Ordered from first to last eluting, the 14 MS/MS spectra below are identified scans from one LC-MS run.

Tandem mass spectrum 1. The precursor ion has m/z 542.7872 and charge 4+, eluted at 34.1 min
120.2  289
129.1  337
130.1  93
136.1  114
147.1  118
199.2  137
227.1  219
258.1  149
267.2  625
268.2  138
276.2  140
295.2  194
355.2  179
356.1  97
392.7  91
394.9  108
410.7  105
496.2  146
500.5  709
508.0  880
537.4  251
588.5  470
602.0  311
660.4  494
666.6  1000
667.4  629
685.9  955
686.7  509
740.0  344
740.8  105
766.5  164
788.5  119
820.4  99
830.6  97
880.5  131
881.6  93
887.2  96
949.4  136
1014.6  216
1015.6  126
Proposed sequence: IGPQLKELNPEEGKMVEEK (0.99)
Modifications: none
Molecular formula: C94H158N24O32S
Precursor mass error: +0.1 ppm
Order not shown by the fragments: G2-Q4, K6-N9, P10-E11, G13-E17
Fragment matches: 129.1 (y(1)-H2O) | 147.1 (y(1)) | 258.1 (y(2)-H2O) | 276.2 (y(2)) | 392.7 (y(10)^3) | 410.7 (y(7)^2) | 588.5 (y(10)^2) | 685.9 (y(18)^3) | 766.5 (b(7) or y(13)^2) | 820.4 (y(7)) | 830.6 (y(14)^2) | 887.2 (y(15)^2) | 949.4 (y(8))

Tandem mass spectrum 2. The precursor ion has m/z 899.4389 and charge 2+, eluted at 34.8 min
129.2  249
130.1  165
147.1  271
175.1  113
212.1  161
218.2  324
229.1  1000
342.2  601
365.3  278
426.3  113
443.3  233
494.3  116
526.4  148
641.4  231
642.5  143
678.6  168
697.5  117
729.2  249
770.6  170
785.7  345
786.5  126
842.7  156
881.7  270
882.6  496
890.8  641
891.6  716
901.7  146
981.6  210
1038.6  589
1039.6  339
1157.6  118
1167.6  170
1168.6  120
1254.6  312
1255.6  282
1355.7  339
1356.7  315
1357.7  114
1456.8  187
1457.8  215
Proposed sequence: NNLTTSEGPKDFEFAK (0.99)
Modifications: none
Molecular formula: C79H120N20O28
Precursor mass error: +2.9 ppm
Order not shown by the fragments: P9-D11
Fragment matches: 129.2 (y(1)-H2O) | 147.1 (y(1)) | 212.1 (b(2)-NH3) | 218.2 (y(2)) | 229.1 (b(2)) | 342.2 (b(3)) | 365.3 (y(3)) | 426.3 (b(4)-NH3) | 443.3 (b(4)) | 494.3 (y(4)) | 526.4 (b(5)-H2O) | 641.4 (y(5)) | 678.6 (y(12)^2) | 729.2 (y(13)^2) | 785.7 (y(14)^2) | 842.7 (y(15)^2) | 890.8 (parent-H2O^2) | 981.6 (y(8)) | 1038.6 (y(9)) | 1039.6 (y(9) isotope) | 1157.6 (b(11)) | 1167.6 (y(10)) | 1168.6 (y(10) isotope) | 1254.6 (y(11)) | 1255.6 (y(11) isotope) | 1355.7 (y(12)) | 1356.7 (y(12) isotope) | 1456.8 (y(13))

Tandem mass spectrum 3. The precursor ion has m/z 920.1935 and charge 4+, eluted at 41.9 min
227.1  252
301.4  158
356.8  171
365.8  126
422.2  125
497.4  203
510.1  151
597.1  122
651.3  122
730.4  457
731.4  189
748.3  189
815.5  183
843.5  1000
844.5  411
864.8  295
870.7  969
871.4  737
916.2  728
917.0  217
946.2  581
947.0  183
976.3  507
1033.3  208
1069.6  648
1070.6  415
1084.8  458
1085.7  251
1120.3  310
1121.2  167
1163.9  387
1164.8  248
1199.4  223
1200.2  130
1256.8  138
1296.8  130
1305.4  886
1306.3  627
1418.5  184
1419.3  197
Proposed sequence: RTEQSQLPEPDASACNPSSSREDSSHSLALPVGPK (0.90)
Modifications: none
Molecular formula: C151H245N47O58S
Precursor mass error: +1.7 ppm
Order not shown by the fragments: R1-Q6, P8-E9, P17-R21, E22-D23, H26-L30, P31-V32, G33-K35
Fragment matches: 227.1 (y(2)-NH3) | 301.4 (y(3)) | 365.8 (b(6)^2) | 422.2 (b(7)^2) | 497.4 (y(5)) | 510.1 (y(10)^2) | 597.1 (y(12)^2) | 651.3 (y(19)^3) | 730.4 (b(6)) | 731.4 (b(6) isotope) | 748.3 (b(21)^3) | 815.5 (a(7)) | 843.5 (b(7)) | 844.5 (b(7) isotope) | 870.7 (y(26)^3) | 946.2 (y(28)^3) | 976.3 (y(19)^2) | 1033.3 (y(20)^2) | 1069.6 (b(9)) | 1070.6 (b(9) isotope) | 1084.8 (y(21)^2) | 1120.3 (y(22)^2) | 1163.9 (y(23)^2) | 1199.4 (y(24)^2) | 1256.8 (y(25)^2) | 1305.4 (y(26)^2) | 1418.5 (y(28)^2)

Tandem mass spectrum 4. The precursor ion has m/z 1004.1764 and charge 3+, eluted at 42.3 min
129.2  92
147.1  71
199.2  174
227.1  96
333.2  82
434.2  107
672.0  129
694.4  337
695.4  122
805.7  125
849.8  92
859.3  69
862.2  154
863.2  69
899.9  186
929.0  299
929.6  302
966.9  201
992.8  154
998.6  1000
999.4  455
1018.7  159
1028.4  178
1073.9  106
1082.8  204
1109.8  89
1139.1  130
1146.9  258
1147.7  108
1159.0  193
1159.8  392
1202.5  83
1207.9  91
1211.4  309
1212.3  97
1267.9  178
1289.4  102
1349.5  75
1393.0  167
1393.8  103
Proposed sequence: LLSYLEKQALEHKDRDDYVPYTGEK (0.99)
Modifications: none
Molecular formula: C135H208N34O44
Precursor mass error: -0.3 ppm
Order not shown by the fragments: A9-L10, H12-D14, R15-D17, G23-E24
Fragment matches: 129.2 (y(1)-H2O) | 147.1 (y(1)) | 199.2 (a(2)) | 227.1 (b(2)) | 333.2 (y(3)) | 434.2 (y(4)) | 672.0 (y(11)^2) | 694.4 (y(6)) | 695.4 (y(6) isotope) | 805.7 (b(20)^3) | 862.2 (y(14)^2) | 899.9 (y(22)^3) | 929.0 (y(23)^3) | 966.9 (y(24)^3) | 998.6 (parent-H2O^3) | 1018.7 (y(17)^2) | 1028.4 (b(17)^2) | 1082.8 (y(18)^2) | 1109.8 (b(18)^2) | 1146.9 (y(19)^2) | 1159.0 (b(19)^2) | 1159.8 (b(10)) | 1207.9 (b(20)^2) | 1211.4 (y(20)^2) | 1267.9 (y(21)^2) | 1289.4 (b(21)^2) | 1349.5 (y(22)^2) | 1393.0 (y(23)^2)

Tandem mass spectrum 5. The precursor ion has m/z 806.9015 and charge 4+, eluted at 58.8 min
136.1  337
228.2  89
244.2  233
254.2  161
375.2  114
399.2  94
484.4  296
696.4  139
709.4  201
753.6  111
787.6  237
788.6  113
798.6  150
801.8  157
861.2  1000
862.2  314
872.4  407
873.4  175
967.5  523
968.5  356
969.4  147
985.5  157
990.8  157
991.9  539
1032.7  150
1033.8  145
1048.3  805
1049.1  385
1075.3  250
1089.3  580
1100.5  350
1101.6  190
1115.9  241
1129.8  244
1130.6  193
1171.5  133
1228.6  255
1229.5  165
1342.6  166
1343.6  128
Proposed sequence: YDYLGDRRPVPAGLFPYNYPSSPTVHDK (0.90)
Modifications: none
Molecular formula: C149H214N38O43
Precursor mass error: +1.3 ppm
Order not shown by the fragments: Y1-R7, R8-L14, P16-Y17, P20-S22, P23-V25, H26-K28
Fragment matches: 136.1 (immonium Y) | 244.2 (y(2)-H2O) | 399.2 (y(3)) | 484.4 (y(9)^2) | 696.4 (y(6)) | 709.4 (b(6)-H2O) | 753.6 (b(19)^3) | 787.6 (b(14)^2) | 861.2 (b(15)^2) | 967.5 (y(9)) | 968.5 (y(9) isotope) | 990.8 (b(17)^2) | 1048.3 (b(18)^2) | 1129.8 (b(19)^2) | 1171.5 (y(21)^2)

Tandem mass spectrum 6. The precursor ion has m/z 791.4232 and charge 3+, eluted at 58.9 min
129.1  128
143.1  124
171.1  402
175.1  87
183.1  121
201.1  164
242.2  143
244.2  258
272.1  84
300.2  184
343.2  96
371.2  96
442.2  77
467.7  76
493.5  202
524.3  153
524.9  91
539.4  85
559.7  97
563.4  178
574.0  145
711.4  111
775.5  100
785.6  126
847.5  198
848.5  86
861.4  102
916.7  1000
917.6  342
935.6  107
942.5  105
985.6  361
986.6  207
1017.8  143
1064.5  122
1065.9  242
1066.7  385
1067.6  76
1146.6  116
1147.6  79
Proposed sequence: VAAPCVPPSSHELVPITTETVPK (0.90)
Modifications: none
Molecular formula: C106H174N26O33S
Precursor mass error: +0.9 ppm
Order not shown by the fragments: V1-A2, P7-V14, P15-I16, T17-T20, P22-K23
Fragment matches: 129.1 (y(1)-H2O) | 143.1 (a(2)) | 171.1 (b(2)) | 242.2 (b(3)) | 244.2 (y(2)) | 343.2 (y(3)) | 442.2 (b(5)) | 493.5 (y(9)^2) | 711.4 (y(20)^3) | 775.5 (y(7)) | 785.6 (parent-H2O^3) | 916.7 (y(17)^2) | 985.6 (y(9)) | 986.6 (y(9) isotope) | 1017.8 (y(19)^2) | 1065.9 (y(20)^2)

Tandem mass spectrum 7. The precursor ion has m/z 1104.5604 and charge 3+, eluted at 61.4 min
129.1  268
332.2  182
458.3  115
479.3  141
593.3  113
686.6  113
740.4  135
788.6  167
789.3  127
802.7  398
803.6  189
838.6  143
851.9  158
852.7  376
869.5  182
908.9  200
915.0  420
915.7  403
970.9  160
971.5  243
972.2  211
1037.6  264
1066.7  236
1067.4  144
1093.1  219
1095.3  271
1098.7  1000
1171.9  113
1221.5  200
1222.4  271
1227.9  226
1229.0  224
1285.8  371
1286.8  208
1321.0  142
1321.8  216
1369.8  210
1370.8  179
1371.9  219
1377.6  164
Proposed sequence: ISKEVLADRPLFPHVLCHNCAVEFNFGQK (0.99)
Modifications: none
Molecular formula: C150H231N41O40S2
Precursor mass error: -4.5 ppm
Order not shown by the fragments: I1-E4, V5-L6, D8-F12, P13-H14, V15-L16, C17-V22, G27-K29
Fragment matches: 129.1 (y(1)-H2O) | 332.2 (y(3)) | 458.3 (b(4)) | 479.3 (y(4)) | 593.3 (y(5)) | 740.4 (y(6)) | 802.7 (b(14)^2) | 851.9 (b(15)^2 or y(22)-H2O^3) | 869.5 (y(7)) | 908.9 (b(16)^2) | 972.2 (y(17)^2) | 1093.1 (y(19)-H2O^2) | 1098.7 (parent-H2O^3) | 1222.4 (b(22)^2) | 1285.8 (y(22)^2) | 1321.8 (y(23)^2) | 1369.8 (b(12)) | 1370.8 (b(12) isotope)

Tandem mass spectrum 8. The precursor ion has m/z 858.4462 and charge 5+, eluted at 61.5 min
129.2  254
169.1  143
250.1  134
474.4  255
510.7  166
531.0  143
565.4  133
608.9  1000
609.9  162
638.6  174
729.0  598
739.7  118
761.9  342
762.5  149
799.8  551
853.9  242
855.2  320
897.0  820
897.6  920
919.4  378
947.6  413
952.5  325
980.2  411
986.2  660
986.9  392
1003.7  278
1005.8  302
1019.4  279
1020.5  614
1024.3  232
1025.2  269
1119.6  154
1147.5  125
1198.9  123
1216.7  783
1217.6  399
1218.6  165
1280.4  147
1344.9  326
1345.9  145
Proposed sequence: RLHSAPGLDLSKPLTAEMEHVLYEPSTVPVSQDSSNVRK (0.90)
Modifications: none
Molecular formula: C186H303N53O61S
Precursor mass error: -0.3 ppm
Order not shown by the fragments: R1-A5, P6-D9, P13-E19, P25-V28, S31-K39
Fragment matches: 129.2 (a(1) or y(1)-H2O) | 474.4 (b(9)^2) | 510.7 (y(9)^2) | 531.0 (b(10)^2) | 565.4 (b(5)) | 608.9 (y(11)^2) | 638.6 (b(12)^2) | 729.0 (b(20)^3) | 761.9 (b(21)^3) | 799.8 (b(22)^3) | 853.9 (b(23)^3) | 855.2 (parent-H2O^5) | 897.0 (b(24)^3) | 947.6 (b(9)) | 1003.7 (y(18)^2 or y(9)-NH3) | 1020.5 (y(9)) | 1024.3 (b(19)^2) | 1025.2 (b(28)^3) | 1119.6 (y(10)) | 1147.5 (b(11)) | 1198.9 (b(22)^2) | 1216.7 (y(11)) | 1217.6 (y(11) isotope) | 1280.4 (b(23)^2) | 1344.9 (b(24)^2)

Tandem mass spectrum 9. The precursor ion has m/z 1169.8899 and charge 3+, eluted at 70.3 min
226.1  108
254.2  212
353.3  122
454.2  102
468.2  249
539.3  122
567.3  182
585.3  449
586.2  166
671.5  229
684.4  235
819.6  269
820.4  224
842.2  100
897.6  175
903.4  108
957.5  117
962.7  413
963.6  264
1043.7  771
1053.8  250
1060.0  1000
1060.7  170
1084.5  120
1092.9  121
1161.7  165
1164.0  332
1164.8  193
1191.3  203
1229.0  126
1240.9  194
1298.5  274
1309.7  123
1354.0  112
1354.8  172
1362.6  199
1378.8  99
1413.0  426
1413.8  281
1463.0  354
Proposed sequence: ESDPGVVTQDVNTTTAVLQNENEYMTPVRDGK (0.90)
Modifications: none
Molecular formula: C146H235N41O57S
Precursor mass error: +0.2 ppm
Order not shown by the fragments: E1-D3, P4-V6, N12-V17, L18-E21, N22-Y24, M25-T26, P27-K32
Fragment matches: 468.2 (b(5)-H2O) | 567.3 (b(6)-H2O) | 585.3 (b(6)) | 586.2 (b(6) isotope) | 671.5 (y(6)) | 684.4 (b(7)) | 897.6 (y(15)^2) | 903.4 (y(8)) | 1060.0 (y(29)^3) | 1164.0 (parent-H2O^3) | 1191.3 (y(21)^2) | 1240.9 (y(22)^2) | 1298.5 (y(23)^2) | 1309.7 (y(11)) | 1362.6 (y(24)^2) | 1413.0 (y(25)^2)

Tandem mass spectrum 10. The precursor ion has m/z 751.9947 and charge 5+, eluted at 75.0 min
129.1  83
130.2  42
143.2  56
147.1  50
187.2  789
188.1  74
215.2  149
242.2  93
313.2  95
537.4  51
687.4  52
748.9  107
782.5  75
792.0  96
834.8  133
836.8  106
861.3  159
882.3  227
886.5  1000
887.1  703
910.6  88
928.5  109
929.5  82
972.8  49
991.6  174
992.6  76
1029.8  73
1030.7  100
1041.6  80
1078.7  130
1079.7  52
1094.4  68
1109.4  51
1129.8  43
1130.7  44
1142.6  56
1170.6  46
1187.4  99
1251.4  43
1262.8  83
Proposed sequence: TITVTRLEDLLQDAQDEKEQLNEYKGHLSGLAK (0.90)
Modifications: none
Molecular formula: C162H267N45O57
Precursor mass error: -0.2 ppm
Order not shown by the fragments: T1-I2, T3-L10, E17-E23, G26-A32
Fragment matches: 129.1 (y(1)-H2O) | 147.1 (y(1)) | 187.2 (a(2)) | 215.2 (b(2)) | 313.2 (y(3)-H2O) | 537.4 (y(10)^2) | 687.4 (y(18)^3) | 782.5 (y(8)) | 792.0 (y(21)^3) | 834.8 (y(22)^3) | 886.5 (a(8)) | 910.6 (y(9)) | 972.8 (y(17)^2) | 1094.4 (y(19)^2) | 1129.8 (y(20)^2) | 1142.6 (b(10)) | 1187.4 (y(21)^2) | 1251.4 (y(22)^2)

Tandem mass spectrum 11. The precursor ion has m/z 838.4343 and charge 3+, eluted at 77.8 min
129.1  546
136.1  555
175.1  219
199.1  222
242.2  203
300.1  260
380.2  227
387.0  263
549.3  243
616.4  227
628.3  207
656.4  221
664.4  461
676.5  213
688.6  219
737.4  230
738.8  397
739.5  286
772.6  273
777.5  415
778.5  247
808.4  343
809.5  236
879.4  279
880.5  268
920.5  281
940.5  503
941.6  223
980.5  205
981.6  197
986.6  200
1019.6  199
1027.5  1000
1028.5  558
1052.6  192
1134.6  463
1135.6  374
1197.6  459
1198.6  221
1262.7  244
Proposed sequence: LKEATISTLETEGISYLDSSDIK (0.90)
Modifications: none
Molecular formula: C109H181N25O42
Precursor mass error: +0.6 ppm
Order not shown by the fragments: L1-K2, E3-I6, S7-E12, G13-I14, S19-K23
Fragment matches: 129.1 (y(1)-H2O) | 136.1 (immonium Y) | 242.2 (b(2)) | 549.3 (y(5)) | 656.4 (b(6)) | 664.4 (y(6)) | 777.5 (y(7)) | 778.5 (y(7) isotope) | 920.5 (y(17)-H2O^2) | 940.5 (y(8)) | 941.6 (y(8) isotope) | 1027.5 (y(9)) | 1028.5 (y(9) isotope) | 1197.6 (y(11)) | 1198.6 (y(11) isotope)

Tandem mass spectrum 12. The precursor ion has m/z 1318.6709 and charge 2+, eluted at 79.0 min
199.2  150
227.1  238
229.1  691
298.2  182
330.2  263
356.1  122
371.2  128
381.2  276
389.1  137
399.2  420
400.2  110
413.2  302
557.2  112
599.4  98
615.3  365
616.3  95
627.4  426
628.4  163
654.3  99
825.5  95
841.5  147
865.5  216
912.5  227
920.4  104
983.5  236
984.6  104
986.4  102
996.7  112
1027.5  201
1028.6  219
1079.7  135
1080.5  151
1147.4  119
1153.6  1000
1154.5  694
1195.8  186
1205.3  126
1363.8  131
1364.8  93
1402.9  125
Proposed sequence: LLESGDPEADPASEKLQASAPSLTPI (0.90)
Modifications: none
Molecular formula: C114H186N28O43
Precursor mass error: +1.7 ppm
Order not shown by the fragments: S4-D6, P7-E8, P11-L16, Q17-A20, P21-L23, P25-I26
Fragment matches: 199.2 (a(2)) | 227.1 (b(2)) | 229.1 (y(2)) | 330.2 (y(3)) | 356.1 (b(3)) | 615.3 (b(6)) | 616.3 (b(6) isotope) | 627.4 (y(6)) | 628.4 (y(6) isotope) | 841.5 (b(8)) | 912.5 (b(9)) | 984.6 (y(10)) | 1027.5 (b(10)) | 1079.7 (y(11)-H2O) | 1080.5 (y(11)-NH3) | 1195.8 (b(12) or b(24)-H2O^2)

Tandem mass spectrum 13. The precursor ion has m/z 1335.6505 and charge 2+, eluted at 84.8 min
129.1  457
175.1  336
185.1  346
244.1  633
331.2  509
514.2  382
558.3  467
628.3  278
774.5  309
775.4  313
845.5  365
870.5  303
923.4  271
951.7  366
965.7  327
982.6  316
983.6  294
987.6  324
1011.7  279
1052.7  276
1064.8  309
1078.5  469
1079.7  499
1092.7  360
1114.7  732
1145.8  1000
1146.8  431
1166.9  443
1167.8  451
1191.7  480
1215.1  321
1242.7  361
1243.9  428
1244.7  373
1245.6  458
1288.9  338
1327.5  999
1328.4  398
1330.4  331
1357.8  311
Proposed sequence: ALEAELDAQHLSETFDNIDNLSPK (0.90)
Modifications: none
Molecular formula: C115H180N30O43
Precursor mass error: +1.6 ppm
Order not shown by the fragments: A1-L2, E3-E5, L6-H10, L11-D19, N20-L21, P23-K24
Fragment matches: 129.1 (y(1)-H2O) | 185.1 (b(2)) | 244.1 (y(2)) | 331.2 (y(3)) | 514.2 (b(5)) | 558.3 (y(5)) | 923.4 (b(9)-H2O) | 1078.5 (b(10)) | 1243.9 (y(22)^2)

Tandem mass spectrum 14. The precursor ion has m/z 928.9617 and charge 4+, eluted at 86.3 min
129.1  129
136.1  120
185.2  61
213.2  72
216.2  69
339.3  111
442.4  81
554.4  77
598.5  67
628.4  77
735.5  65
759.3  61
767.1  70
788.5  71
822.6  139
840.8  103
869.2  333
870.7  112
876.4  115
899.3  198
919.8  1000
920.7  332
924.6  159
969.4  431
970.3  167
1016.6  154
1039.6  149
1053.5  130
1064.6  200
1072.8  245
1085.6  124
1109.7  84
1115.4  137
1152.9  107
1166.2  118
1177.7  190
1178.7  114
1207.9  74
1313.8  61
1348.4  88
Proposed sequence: KSPLQYADICPDPSASCVTGFNQILLESHRPVQV (0.90)
Modifications: none
Molecular formula: C163H258N44O51S2
Precursor mass error: -5.7 ppm
Order not shown by the fragments: K1-S2, P3-Q5, Y6-A7, D8-I9, C10-C17, N22-I24, L26-E27, P31-V34
Fragment matches: 136.1 (immonium Y) | 216.2 (b(2)) | 442.4 (y(4)) | 554.4 (b(5)) | 598.5 (y(5)) | 735.5 (y(6)) | 767.1 (y(13)^2) | 788.5 (b(7)) | 822.6 (y(7)) | 840.8 (y(14)^2) | 869.2 (y(15)^2) | 919.8 (y(16)^2) | 924.6 (parent-H2O^4) | 969.4 (y(17)^2) | 1016.6 (b(9)) | 1039.6 (b(29)^3) | 1064.6 (y(9)) | 1177.7 (y(10)) | 1178.7 (y(10) isotope) | 1313.8 (b(12)-H2O)

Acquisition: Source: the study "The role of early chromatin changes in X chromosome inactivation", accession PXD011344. The material is from Mus musculus. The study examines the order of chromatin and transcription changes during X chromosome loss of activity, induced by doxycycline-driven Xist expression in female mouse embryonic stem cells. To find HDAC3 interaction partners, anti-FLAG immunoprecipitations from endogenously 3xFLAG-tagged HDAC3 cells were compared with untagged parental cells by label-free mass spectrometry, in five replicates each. Enzymatic digestion was performed using trypsin. Instrument: Orbitrap Fusion; fragmentation: HCD. Fragment tolerance: 0.5 m/z.